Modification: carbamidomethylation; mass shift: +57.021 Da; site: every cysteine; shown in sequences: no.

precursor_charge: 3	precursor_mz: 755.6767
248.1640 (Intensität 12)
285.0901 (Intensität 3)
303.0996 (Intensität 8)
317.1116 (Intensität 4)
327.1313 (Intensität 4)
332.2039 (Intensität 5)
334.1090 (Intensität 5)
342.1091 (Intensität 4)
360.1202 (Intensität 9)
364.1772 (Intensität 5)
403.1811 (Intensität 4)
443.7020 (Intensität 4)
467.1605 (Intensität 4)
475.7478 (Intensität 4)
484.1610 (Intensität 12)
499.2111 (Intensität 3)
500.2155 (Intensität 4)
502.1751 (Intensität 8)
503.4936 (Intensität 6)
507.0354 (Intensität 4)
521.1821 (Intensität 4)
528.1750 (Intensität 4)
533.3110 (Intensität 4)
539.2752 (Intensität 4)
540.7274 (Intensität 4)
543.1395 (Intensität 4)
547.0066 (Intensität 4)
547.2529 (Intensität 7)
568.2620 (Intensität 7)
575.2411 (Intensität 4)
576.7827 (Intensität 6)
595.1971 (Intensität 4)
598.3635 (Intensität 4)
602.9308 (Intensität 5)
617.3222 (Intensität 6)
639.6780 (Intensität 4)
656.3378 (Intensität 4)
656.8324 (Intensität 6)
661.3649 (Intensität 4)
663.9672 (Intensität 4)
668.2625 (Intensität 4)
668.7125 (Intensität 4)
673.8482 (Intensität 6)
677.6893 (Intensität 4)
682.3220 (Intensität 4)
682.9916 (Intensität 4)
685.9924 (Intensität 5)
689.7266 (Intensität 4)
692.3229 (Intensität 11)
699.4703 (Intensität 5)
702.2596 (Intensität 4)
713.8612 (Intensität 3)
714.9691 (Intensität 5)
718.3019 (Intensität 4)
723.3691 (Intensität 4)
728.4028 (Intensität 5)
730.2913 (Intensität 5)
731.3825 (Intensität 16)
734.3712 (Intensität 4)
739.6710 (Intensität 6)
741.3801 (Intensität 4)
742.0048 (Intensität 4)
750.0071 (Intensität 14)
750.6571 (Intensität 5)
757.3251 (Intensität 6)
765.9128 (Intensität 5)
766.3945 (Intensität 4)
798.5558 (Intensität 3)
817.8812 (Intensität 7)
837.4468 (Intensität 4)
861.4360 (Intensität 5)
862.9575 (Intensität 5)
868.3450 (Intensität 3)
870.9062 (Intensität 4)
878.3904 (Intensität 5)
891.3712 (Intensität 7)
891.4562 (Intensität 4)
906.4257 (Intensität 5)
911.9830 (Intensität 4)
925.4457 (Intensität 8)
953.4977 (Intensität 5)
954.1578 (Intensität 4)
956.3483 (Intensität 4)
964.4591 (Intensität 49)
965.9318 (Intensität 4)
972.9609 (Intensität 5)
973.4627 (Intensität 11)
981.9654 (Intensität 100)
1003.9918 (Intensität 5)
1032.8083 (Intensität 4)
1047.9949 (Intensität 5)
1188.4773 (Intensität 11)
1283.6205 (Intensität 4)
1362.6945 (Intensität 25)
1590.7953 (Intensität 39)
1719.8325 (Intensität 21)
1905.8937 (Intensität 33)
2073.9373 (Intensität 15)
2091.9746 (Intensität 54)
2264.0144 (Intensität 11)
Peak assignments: 248.16 = y2 +TK | 964.46 = y8 | 539.28 = y9++ +I | 617.32 = y10++ +R | 1362.69 = y11 +E | 731.38 = y12++ +V | 1590.80 = y13 +E | 1719.83 = y14 +E | 1905.89 = y16 +GE | 981.97 = y17++ +G | 2091.97 = y18 +E | 303.10 = b2 +[Acetyl]-ME | 360.12 = b3 +G | 1188.48 = b10 | 757.33 = b13++ +IPD | 878.39 = b15++ +EL | 734.37 = y6-H2O | 972.96 = y17-H2O++ | 973.46 = y17-NH3++ | 2073.94 = y18-H2O | 285.09 = b2-H2O | 342.11 = b3-H2O | 528.18 = b5-H2O | 750.01 = precursor-NH3+++
Proposed sequence: [Acetyl]-MEGGEEEVERIPDELFDTK
Confidence in the match: 0.99
Modified residues: acetylation on the N-terminus
Chemical formula: C96H149N23O38S
Calculated mass: 2264.0155 Da
Precursor error: -3.2 ppm
Explained intensity: 56%
Cleavages seen: 13 of 18
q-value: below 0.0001
Neutral mass: 2264.008 Da

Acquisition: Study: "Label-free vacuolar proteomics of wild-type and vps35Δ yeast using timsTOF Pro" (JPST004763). Biological source: Saccharomyces cerevisiae. Sample details: strain: BY4741; material: isolated vacuoles; genotype: vps35 deletion; time: stationary phase. The proteins underwent trypsin digestion. The peptides were measured on timsTOF Pro.